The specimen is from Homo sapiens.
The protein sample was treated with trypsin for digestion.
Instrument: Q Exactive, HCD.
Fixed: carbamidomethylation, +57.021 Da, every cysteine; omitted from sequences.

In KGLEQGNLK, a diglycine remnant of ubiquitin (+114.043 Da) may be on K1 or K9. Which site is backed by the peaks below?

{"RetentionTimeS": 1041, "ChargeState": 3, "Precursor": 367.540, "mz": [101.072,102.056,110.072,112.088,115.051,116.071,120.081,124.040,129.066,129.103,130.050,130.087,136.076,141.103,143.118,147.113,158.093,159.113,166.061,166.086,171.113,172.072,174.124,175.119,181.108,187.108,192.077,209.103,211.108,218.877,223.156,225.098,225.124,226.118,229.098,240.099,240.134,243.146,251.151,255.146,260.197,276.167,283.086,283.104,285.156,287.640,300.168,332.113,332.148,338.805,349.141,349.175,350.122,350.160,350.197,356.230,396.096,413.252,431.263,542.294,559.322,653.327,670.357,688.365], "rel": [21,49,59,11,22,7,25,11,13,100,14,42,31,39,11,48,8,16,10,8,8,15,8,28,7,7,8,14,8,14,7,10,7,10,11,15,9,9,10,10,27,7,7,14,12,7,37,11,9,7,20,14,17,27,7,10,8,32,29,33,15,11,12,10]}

ion(s): y1 at 147.113, b2 at 300.168 and b4 at 542.294 | fits: K1 | does not fit: K9. The residue carrying it is K1: K[GG]GLEQGNLK.

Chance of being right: 0.99
Peak assignments:
m/z 147.11: y1
m/z 260.20: y2
m/z 431.26: y4
m/z 559.32: y5
m/z 688.37: y6
m/z 300.17: b2
m/z 413.25: b3
m/z 542.29: b4
m/z 670.36: b5
m/z 129.10: y1-18
m/z 130.09: y1-17
m/z 356.23: y3-18
m/z 653.33: b5-17
m/z 285.16: int GNL
m/z 101.07: imm Q
m/z 102.06: imm E